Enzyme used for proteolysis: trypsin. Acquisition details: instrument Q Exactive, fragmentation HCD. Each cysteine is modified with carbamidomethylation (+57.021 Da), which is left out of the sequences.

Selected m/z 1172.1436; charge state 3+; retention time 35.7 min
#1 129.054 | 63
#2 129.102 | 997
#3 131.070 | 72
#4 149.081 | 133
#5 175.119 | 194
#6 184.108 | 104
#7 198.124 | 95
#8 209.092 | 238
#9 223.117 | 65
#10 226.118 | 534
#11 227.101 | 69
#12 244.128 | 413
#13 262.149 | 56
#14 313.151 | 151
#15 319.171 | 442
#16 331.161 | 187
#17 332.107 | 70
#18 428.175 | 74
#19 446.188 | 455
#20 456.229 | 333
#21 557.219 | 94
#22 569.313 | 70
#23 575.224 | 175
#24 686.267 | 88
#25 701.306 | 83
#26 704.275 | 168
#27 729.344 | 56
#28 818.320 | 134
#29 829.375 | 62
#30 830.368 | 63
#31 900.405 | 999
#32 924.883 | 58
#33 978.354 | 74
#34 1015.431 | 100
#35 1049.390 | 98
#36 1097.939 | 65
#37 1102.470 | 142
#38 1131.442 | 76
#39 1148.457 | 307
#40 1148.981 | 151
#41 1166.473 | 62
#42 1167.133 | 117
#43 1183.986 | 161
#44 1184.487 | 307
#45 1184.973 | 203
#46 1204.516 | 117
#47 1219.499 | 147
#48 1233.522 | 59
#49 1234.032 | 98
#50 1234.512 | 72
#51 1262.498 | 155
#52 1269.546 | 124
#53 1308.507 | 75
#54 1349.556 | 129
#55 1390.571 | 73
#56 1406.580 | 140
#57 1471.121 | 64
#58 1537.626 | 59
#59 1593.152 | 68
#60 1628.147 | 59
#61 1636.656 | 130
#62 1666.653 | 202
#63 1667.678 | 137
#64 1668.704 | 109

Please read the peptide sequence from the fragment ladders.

Precursor at m/z 1172.1436 and 3+, hence neutral mass 3513.409 Da.

y series from the C-terminal end, starting value H2O + H+ (19.018):
y1 175.119: +156.101 = R
y2 262.149: +87.030 = S
y3 319.171: +57.022 = G
y4 456.229: +137.058 = H
y5 569.313: +113.084 = L/I
y6 729.344: +160.031 = C(+57.02)
y8 900.405: +171.061 = a gap, perhaps G + N
y9 1015.431: +115.026 = D
y10 1102.470: +87.039 = S
y11 1262.498: +160.028 = C(+57.02)
y12 1390.571: +128.073 = Q
y13 1537.626: +147.055 = F
y14 1666.653: +129.027 = E
From the final y ion to the whole peptide (MH+): 1847.76 = an open gap

Take a proton (1.007) as the start and read the b series from the N-terminus:
b2 244.128: +243.121 = a gap, perhaps D + K, or G + W, or R + S
b3 331.161: +87.033 = S
b4 446.188: +115.027 = D
b5 575.224: +129.036 = E
b6 704.275: +129.051 = E
b7 818.320: +114.045 = N
b8 978.354: +160.034 = C(+57.02)
b9 1049.390: +71.036 = A
b10 1148.457: +99.067 = V
b11 1219.499: +71.042 = A

Across the two ladders, b 1219.499 to the complement of y 1666.653: 629.27 = an open gap

Result: [243.121]SDEENCAVA[629.27]EFQCSD[171.061]CLHGSR, incomplete where a mass is shown. L stands for leucine or isoleucine, which have the same mass.

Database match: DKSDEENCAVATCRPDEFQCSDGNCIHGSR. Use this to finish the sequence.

243.121: DK, 243.122 by calculation
629.27: TC[Carbamidomethyl]RPD, 629.259 by calculation
171.061: GN, 171.064 by calculation
Whole peptide: calculated 3513.404 Da, measured 3513.409.

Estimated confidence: 0.99
Fragment assignments: y1 +R 175.119, y2 +S 262.149, y3 +G 319.171, y4 +H 456.229, y5 +I 569.313, y6 +C 729.344, y8 +GN 900.405, y9 +D 1015.431, y10 +S 1102.470, y11 +C 1262.498, y12 +Q 1390.571, y13 +F 1537.626, y14 +E 1666.653, y18^2+ 1097.939, y20^2+ +AT 1183.986, y21^2+ +V 1233.522, b2 +DK 244.128, b3 +S 331.161, b4 +D 446.188, b5 +E 575.224, b6 +E 704.275, b7 +N 818.320, b8 +C 978.354, b9 +A 1049.390, b10 +V 1148.457, b11 +A 1219.499, b14 +TCR 1636.656, b16^2+ +PD 924.883, b2-18 226.118, b2-17 227.101, b3-18 313.151, b4-18 428.175, b5-18 557.219, b6-18 686.267, b10-17 1131.442, prec-17^3+ 1166.473, internal SDE 332.107, y20^2+ isotope 1184.487, y21^2+ isotope 1234.032